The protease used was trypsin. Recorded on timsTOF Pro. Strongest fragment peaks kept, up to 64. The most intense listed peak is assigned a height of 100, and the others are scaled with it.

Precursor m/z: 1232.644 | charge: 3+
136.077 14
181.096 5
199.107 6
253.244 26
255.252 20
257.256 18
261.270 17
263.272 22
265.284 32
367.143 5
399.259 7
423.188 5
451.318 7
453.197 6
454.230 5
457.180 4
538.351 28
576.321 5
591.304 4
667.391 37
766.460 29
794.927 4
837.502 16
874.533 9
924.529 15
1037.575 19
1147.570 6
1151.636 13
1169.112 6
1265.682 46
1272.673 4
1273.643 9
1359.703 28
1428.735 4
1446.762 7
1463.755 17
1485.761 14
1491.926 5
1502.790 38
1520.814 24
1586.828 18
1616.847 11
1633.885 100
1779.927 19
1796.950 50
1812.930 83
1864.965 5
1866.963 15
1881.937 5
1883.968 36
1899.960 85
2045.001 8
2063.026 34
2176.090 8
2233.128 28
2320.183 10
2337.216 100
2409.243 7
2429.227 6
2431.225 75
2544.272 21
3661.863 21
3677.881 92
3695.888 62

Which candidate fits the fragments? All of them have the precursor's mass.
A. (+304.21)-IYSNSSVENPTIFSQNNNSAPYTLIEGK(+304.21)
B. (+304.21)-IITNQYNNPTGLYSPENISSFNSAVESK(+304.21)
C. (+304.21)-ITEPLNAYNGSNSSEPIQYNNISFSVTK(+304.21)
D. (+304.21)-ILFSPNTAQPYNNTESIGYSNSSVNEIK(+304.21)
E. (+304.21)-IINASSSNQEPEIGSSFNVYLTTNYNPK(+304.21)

It's B: (+304.21)-IITNQYNNPTGLYSPENISSFNSAVESK(+304.21).

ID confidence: 0.99
Ions assigned: 136.08 is Imm-Y | 181.10 is internal PT-H2O | 199.11 is internal PT | 451.32 is y1 | 454.23 is internal PENI | 538.35 is y2 | 667.39 is y3 | 766.46 is y4 | 837.50 is y5 | 874.53 is b5 | 924.53 is y6 | 1151.64 is b7 | 1265.68 is b8 | 1272.67 is y9 | 1359.70 is y10 | 1446.76 is b10-NH3 | 1502.79 is b11-H2O | 1520.81 is b11 | 1586.83 is y12 | 1616.85 is b12-NH3 | 1633.89 is b12 | 1779.93 is b13-NH3 | 1796.95 is b13 | 1812.93 is y14 | 1866.96 is b14-NH3 | 1881.94 is y15-H2O | 1883.97 is b14 | 1899.96 is y15 | 2045.00 is y16-H2O | 2063.03 is y16 | 2176.09 is y17 | 2233.13 is y18 | 2320.18 is b18-NH3 | 2337.22 is b18 | 2431.23 is y20 | 3695.89 is p